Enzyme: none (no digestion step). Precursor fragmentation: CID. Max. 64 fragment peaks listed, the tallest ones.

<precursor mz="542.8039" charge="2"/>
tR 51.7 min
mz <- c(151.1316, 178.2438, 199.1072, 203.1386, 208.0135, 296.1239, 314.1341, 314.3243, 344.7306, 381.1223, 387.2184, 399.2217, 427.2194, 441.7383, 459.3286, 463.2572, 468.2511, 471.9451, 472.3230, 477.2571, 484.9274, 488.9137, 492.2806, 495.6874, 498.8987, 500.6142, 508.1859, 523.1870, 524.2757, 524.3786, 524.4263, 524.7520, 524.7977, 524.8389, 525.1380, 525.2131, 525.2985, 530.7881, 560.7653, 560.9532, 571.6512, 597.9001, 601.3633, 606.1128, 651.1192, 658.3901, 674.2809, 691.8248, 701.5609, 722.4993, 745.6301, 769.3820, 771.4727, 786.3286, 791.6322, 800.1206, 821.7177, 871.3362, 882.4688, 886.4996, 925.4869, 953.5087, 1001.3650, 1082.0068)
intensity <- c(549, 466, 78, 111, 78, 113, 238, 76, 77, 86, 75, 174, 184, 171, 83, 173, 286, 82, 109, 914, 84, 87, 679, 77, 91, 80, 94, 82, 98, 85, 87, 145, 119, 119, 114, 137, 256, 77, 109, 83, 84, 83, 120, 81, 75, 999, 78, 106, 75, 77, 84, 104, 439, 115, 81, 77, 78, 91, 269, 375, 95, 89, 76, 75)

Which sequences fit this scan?
1. TPDLGERIAL (confidence 99%)

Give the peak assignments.
* 658.39 = y6
* 477.26 = b9++
* 492.28 = y9++
* 771.47 = y7
* 886.50 = y8
* 468.25 = b9-H2O++
* 882.47 = b8
* 314.13 = b3
* 427.22 = b4
* 399.22 = a4
* 441.74 = b8++
* 601.36 = y5
* 296.12 = b3-H2O
* 203.14 = y2
* 472.32 = y4
* 769.38 = b7
* 953.51 = b9
* 199.11 = b2

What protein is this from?
BTB/POZ domain-containing protein KCTD15 (KCTD15, Q96SI1), residues 174 to 183.

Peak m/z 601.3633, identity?
Peak m/z 601.3633 -> y5: the last 5 residues (ERIAL), charge 1+.

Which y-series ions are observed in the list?
y2, y4, y5, y6, y7, y8 and y9.

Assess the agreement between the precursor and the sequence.
The calculated value is m/z 542.8035, and the resulting error is +0.8 ppm.